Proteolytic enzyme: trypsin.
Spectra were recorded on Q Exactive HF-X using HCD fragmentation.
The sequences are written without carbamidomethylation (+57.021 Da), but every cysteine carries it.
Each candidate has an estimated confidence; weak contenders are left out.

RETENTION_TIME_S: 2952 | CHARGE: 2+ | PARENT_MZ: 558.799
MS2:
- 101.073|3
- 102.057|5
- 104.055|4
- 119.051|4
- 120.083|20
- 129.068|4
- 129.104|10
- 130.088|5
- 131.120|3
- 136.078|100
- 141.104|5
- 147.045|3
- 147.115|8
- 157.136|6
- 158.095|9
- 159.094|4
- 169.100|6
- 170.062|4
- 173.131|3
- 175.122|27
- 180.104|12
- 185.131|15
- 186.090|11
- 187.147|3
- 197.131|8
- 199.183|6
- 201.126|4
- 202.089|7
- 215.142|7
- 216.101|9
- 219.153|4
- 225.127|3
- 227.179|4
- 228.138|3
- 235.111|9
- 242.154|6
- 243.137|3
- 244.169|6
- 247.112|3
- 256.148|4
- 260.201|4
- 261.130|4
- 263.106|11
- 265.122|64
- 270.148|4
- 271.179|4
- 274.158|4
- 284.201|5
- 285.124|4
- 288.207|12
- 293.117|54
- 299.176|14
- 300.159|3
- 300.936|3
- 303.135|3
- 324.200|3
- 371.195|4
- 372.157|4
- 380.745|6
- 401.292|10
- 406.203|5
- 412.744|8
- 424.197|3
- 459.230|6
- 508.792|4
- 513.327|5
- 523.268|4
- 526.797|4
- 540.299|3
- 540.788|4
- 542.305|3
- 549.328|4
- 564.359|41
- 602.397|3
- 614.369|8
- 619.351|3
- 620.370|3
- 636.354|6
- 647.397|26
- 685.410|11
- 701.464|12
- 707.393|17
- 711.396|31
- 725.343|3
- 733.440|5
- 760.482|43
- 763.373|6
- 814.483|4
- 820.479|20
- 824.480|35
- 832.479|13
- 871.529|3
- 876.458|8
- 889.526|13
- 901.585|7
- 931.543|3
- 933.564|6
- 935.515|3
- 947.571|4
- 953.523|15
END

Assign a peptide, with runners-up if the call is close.
YEIM(+15.99)YIIR (prob. 0.99)

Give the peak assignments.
{"102.057": "immonium E", "104.055": "immonium M", "136.078": "immonium Y", "158.095": "y1-NH3", "175.122": "y1", "199.183": "internal II-CO", "215.142": "internal EI-CO", "225.127": "internal EI-H2O", "227.179": "internal II", "243.137": "internal EI", "261.130": "internal IM(+15.99)", "265.122": "a2", "271.179": "y2-NH3", "288.207": "y2", "293.117": "b2", "380.745": "y6-CH4SO++", "401.292": "y3", "406.203": "b3", "412.744": "y6++", "424.197": "internal IM(+15.99)Y", "526.797": "precursor-CH4SO++", "564.359": "y4", "647.397": "y5-CH4SO", "711.396": "y5", "760.482": "y6-CH4SO", "824.480": "y6", "889.526": "y7-CH4SO", "935.515": "y7-H2O", "953.523": "y7"}